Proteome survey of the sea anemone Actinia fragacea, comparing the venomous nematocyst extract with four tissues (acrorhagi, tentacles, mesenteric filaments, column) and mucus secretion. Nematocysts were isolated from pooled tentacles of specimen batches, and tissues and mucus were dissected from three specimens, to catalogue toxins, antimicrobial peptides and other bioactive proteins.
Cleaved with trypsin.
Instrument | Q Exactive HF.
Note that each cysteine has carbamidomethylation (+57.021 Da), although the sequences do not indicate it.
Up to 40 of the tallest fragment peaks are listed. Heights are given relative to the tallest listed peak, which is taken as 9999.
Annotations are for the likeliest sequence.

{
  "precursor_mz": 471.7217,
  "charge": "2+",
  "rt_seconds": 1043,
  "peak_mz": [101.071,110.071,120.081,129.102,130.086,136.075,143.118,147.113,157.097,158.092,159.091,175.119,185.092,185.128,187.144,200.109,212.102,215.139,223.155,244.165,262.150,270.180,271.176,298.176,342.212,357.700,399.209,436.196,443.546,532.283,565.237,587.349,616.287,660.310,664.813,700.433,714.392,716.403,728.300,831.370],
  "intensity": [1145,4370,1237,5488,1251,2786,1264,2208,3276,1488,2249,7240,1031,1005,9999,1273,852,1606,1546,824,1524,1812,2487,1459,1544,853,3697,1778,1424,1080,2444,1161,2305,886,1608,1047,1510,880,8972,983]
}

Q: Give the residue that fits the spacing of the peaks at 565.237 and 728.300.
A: The spacing of 163.063 matches tyrosine (Y), whose residue mass is 163.063.

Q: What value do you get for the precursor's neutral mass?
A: 941.429 Da. Working: subtract the proton mass 1.00728 from the m/z, then multiply by 2.

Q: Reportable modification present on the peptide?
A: Nope.

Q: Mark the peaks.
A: 175.119 y1 +R, 436.196 y3 +TC, 565.237 y4 +E, 728.300 y5 +Y, 215.139 b2 +TL, 158.092 y1-NH3, 187.144 a2, 136.075 imm. Y

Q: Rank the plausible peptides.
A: TLYETCR
Probability: 0.95
Lower-ranked matches: -

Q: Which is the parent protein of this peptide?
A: Integrin alpha-6-like isoform X1 (LOC116297962, A0A6P8IBG7, Actinia tenebrosa), residues 183 to 189.

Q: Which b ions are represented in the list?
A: b2.